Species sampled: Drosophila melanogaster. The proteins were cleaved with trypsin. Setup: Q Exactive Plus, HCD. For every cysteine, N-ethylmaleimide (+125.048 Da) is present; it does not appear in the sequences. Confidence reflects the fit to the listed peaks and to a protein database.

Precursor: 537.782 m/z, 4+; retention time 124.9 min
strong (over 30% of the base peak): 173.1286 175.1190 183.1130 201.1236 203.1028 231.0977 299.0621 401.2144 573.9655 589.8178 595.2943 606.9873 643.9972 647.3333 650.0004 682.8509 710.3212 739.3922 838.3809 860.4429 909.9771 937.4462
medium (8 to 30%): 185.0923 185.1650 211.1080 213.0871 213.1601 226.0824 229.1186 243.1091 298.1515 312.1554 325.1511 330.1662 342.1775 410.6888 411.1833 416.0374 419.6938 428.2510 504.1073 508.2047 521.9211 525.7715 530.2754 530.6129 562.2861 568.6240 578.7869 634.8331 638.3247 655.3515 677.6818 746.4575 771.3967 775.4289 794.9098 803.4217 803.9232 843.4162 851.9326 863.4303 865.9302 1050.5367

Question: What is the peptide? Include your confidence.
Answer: VTEVNQLADKLVQDGHPER (99%)

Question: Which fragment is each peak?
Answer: 173.1286 = a2 | 175.1190 = y1 | 183.1130 = b2-H2O | 185.1650 = LV-CO internal | 201.1236 = b2 | 203.1028 = TE-CO internal | 211.1080 = EV-H2O internal | 213.0871 = TE-H2O internal | 213.1601 = LV internal | 229.1186 = EV internal | 231.0977 = TE internal | 243.1091 = NQ internal | 298.1515 = y5²⁺ | 312.1554 = b3-H2O | 330.1662 = b3 | 342.1775 = VNQ internal | 401.2144 = y3 | 410.6888 = y7-H2O²⁺ | 411.1833 = y7-NH3²⁺ | 419.6938 = y7²⁺ | 428.2510 = LADK internal | 525.7715 = y9²⁺ | 573.9655 = y15³⁺ | 589.8178 = y10²⁺ | 595.2943 = y5 | 606.9873 = y16³⁺ | 638.3247 = y11-H2O²⁺ | 647.3333 = y11²⁺ | 650.0004 = y17³⁺ | 682.8509 = y12²⁺ | 710.3212 = y6 | 739.3922 = y13²⁺ | 794.9098 = y14-NH3²⁺ | 803.4217 = y14²⁺ | 803.9232 = y14²⁺+i | 838.3809 = y7 | 851.9326 = y15-NH3²⁺ | 860.4429 = y15²⁺ | 909.9771 = y16²⁺ | 937.4462 = y8 | 1050.5367 = y9